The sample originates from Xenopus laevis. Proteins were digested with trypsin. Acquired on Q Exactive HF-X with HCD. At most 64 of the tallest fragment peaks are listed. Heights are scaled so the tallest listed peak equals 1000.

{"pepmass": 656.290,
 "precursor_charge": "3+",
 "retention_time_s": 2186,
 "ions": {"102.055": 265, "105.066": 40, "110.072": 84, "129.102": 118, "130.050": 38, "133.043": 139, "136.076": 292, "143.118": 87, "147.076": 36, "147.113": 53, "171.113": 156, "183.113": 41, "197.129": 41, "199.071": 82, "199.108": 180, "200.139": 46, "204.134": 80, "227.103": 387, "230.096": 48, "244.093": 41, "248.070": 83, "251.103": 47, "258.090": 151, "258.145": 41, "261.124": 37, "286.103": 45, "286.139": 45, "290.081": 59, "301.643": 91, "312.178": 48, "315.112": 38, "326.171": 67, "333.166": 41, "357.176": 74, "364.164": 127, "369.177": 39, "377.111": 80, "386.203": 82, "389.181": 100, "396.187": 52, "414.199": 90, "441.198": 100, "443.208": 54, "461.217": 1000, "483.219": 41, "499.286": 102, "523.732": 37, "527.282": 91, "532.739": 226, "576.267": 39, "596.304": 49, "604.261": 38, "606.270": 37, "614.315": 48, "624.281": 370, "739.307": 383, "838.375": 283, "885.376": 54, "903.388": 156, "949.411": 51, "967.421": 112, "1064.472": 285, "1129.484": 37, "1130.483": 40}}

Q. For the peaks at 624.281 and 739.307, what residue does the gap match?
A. Here the gap is 115.026, a match for aspartate (D) with its residue mass of 115.027.

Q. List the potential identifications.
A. LGADGLSC(+57.02)EPEVDYPC(+57.02)GK
Est. probability: 99%

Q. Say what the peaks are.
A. immonium E 102.055; y(1)-H2O 129.102; immonium C(cam) 133.043; immonium Y 136.076; a(2) 143.118; y(1) 147.113; b(2) 171.113; int. EP-CO 199.108; y(2) 204.134; int. EP 227.103; int. PC(+57.02)-CO 230.096; int. GAD 244.093; int. SC(+57.02) 248.070; int. PC(+57.02) 258.090; int. GLS 258.145; int. YP 261.124; int. DGL 286.139; int. C(+57.02)E 290.081; int. PC(+57.02)G 315.112; int. PEV 326.171; b(4) 357.176; y(3) 364.164; int. SC(+57.02)E 377.111; a(5) 386.203; b(5)-H2O 396.187; b(5) 414.199; int. PEVD 441.198; y(4)-H2O 443.208; y(4) 461.217; a(6) 499.286; y(9)-H2O++ 523.732; b(6) 527.282; y(9)++ 532.739; b(7)-H2O 596.304; int. PEVDY 604.261; b(7) 614.315; y(5) 624.281; y(6) 739.307; y(7) 838.375; b(9)-H2O 885.376; b(9) 903.388; y(8)-H2O 949.411; y(8) 967.421; y(9) 1064.472; b(11) 1129.484; b(11) isotope 1130.483

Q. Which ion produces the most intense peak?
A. mz=461.217; ion=y(4); description=the last 4 residues (PCGK), charge 1+

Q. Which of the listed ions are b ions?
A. b2, b4, b5, b6, b7, b9 and b11.

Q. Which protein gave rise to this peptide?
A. Coagulation factor VII (XELAEV_18015590mg, A0A974DIP7), residues 182 to 199; it is shared, with other genes numbering 1.

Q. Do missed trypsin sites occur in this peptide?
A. Missed sites: 0.